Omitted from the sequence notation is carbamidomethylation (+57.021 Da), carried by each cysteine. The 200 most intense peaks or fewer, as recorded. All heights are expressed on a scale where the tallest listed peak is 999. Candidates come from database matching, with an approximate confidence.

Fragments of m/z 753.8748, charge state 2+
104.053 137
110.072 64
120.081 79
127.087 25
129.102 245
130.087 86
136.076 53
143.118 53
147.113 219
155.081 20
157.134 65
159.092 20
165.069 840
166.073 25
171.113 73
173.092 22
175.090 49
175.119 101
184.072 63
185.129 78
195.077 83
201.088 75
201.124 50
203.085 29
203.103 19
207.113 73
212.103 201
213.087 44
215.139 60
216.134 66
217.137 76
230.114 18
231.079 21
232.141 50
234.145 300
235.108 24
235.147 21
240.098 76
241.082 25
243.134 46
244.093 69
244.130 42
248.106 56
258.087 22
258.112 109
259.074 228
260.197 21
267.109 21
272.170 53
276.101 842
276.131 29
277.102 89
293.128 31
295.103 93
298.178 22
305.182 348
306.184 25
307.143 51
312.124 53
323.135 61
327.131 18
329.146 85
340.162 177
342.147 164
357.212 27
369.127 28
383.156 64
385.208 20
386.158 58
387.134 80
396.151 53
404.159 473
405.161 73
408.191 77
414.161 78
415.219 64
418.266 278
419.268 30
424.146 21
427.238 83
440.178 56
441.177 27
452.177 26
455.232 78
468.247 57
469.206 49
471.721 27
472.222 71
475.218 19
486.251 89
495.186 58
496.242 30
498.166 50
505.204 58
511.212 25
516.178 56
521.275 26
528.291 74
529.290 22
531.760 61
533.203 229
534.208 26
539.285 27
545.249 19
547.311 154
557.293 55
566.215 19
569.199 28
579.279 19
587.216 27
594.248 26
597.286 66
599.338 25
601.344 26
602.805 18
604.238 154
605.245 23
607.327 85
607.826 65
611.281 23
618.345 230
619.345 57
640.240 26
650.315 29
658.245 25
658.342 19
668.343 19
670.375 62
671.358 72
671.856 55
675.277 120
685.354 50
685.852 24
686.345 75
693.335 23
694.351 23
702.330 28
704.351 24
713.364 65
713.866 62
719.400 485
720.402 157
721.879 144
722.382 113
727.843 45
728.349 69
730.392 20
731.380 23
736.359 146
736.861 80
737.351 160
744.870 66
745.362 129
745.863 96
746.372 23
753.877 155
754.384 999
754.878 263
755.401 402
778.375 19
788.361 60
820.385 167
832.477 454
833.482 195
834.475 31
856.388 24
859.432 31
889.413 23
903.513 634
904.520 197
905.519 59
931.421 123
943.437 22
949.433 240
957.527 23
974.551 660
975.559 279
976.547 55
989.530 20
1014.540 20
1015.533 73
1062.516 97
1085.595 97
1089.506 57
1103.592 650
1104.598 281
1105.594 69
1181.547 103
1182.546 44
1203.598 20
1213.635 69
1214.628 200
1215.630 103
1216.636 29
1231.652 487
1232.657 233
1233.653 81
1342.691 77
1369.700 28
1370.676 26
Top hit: M(ox)QQEAALTAELASK - very strong
Modifications: oxidation on M1; Mass error: -3.0 ppm; Bond coverage: 12 of 13; Measured neutral mass: 1505.735 Da
Fragment annotation:
147.113 → y_1
234.145 → y_2
305.182 → y_3
418.266 → y_4
547.311 → y_5
618.345 → y_6
719.400 → y_7
832.477 → y_8
903.513 → y_9
974.551 → y_10
1103.592 → y_11
1231.652 → y_12
276.101 → b_2
404.159 → b_3
533.203 → b_4
604.238 → b_5
675.277 → b_6
788.361 → b_7
889.413 → b_8
129.102 → y_1-H2O
130.087 → y_1-NH3
216.134 → y_2-H2O
957.527 → y_10-NH3
1213.635 → y_12-H2O
1214.628 → y_12-NH3
607.327 → y_12-H2O++
1342.691 → y_13-NH3
671.358 → y_13-H2O++
212.103 → b_2-CH4SO
259.074 → b_2-NH3
340.162 → b_3-CH4SO
387.134 → b_3-NH3
469.206 → b_4-CH4SO
516.178 → b_4-NH3
587.216 → b_5-NH3
611.281 → b_6-CH4SO
658.245 → b_6-NH3
248.106 → a_2
505.204 → a_4
721.879 → precursor-CH4SO++
744.870 → precursor-H2O++
745.362 → precursor-NH3++
753.877 → precursor++
155.081 → TA-H2O internal
157.134 → AL-CO internal
173.092 → TA internal
185.129 → AL internal
201.088 → EA internal
215.139 → LT internal
243.134 → EL internal
329.146 → QEA internal
357.212 → AALT internal
385.208 → EAAL internal
415.219 → LTAE internal
104.053 → imm M
235.147 → y_2 iso1
277.102 → b_2 iso1
306.184 → y_3 iso1
405.161 → b_3 iso1
419.268 → y_4 iso1
534.208 → b_4 iso1
605.245 → b_5 iso1
607.826 → y_12-H2O++ iso1
619.345 → y_6 iso1
671.856 → y_13-H2O++ iso1
720.402 → y_7 iso1
722.382 → precursor-CH4SO++ iso1
745.863 → precursor-NH3++ iso1
833.482 → y_8 iso1
904.520 → y_9 iso1
905.519 → y_9 iso2
975.559 → y_10 iso1
1104.598 → y_11 iso1
1105.594 → y_11 iso2
1215.630 → y_12-NH3 iso1
1216.636 → y_12-NH3 iso2
1232.657 → y_12 iso1
1233.653 → y_12 iso2

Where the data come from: The material is from Methylocystis hydrogenophila. Conditions of this sample: strain: SC2; material: cells. For digestion, trypsin was used. Acquisition instrument: Q Exactive.